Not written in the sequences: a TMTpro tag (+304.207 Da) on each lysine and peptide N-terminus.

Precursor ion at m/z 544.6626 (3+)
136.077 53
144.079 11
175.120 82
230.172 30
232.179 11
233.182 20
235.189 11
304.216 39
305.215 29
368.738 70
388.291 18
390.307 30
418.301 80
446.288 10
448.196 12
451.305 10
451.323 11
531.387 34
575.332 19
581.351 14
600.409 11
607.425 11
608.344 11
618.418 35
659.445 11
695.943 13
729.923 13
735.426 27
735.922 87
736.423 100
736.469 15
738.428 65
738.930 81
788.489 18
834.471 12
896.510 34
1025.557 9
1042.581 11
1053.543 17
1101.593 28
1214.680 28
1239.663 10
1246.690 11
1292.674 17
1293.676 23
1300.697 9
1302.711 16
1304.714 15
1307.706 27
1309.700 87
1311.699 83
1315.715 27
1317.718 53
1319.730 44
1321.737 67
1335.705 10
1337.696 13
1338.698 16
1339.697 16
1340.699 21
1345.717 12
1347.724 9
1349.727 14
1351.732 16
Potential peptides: {"ILSYDEKR": "very high, 99%"}
Modified residues: only the fixed ones; Chemical formula: C61[13C]14H124N14[15N]4O21; Calculated mass: 1630.9540 Da; Precursor error: +7.4 ppm; Backbone bonds with an ion: 6 of 7; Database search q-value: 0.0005
Fragment matches: Y immonium = 136.077, y1 = 175.120, y2++ = 304.216, cleaved tag = 305.215, y3++ = 368.738, a1 = 390.307, b1 = 418.301, b2 = 531.387, b3-H2O = 600.409, y2 = 607.425, b3 = 618.418, y3 = 736.469, y4-NH3 = 834.471, b5 = 896.510, b6 = 1025.557, y6 = 1101.593, y7 = 1214.680

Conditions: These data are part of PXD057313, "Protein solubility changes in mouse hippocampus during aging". Species: Mus musculus. Sample details: run type: fraction series; material: hippocampus; fraction: 9. Digest: trypsin. Acquisition details: instrument Orbitrap Exploris 480, fragmentation HCD.